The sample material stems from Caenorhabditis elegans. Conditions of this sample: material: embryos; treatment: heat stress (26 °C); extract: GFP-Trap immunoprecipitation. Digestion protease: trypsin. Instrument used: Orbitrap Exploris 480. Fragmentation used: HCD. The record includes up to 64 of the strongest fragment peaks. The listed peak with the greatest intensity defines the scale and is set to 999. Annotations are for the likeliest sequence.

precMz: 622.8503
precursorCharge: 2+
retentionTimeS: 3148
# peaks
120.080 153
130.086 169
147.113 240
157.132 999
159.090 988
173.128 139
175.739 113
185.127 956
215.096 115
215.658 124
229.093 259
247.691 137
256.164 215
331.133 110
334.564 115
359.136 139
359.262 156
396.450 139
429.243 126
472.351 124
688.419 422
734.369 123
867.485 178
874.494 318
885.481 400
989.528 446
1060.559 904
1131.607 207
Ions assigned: 147.113: y1 +K | 359.262: y3 +IV | 472.351: y4 +I | 688.419: y6 +TD | 874.494: y7 +W | 989.528: y8 +D | 1060.559: y9 +A | 1131.607: y10 +A | 185.127: b2 +LA | 256.164: b3 +A | 130.086: y1-NH3 | 429.243: y7-NH3++ | 157.132: a2 | 159.090: immonium W
Likeliest peptide: LAADWTDIIVK (very high, 99%)
Modifications: none; Elemental formula: C58H93N13O17; Theoretical neutral mass: 1243.6812 Da; Precursor mass error: +3.9 ppm; Cleavages seen: 8 of 10; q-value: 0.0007; Protein match: Actin-related protein 10 (arp-11, Q9GYR2); Location: 372-382; Stretches of unproven order: T6-D7, I9-V10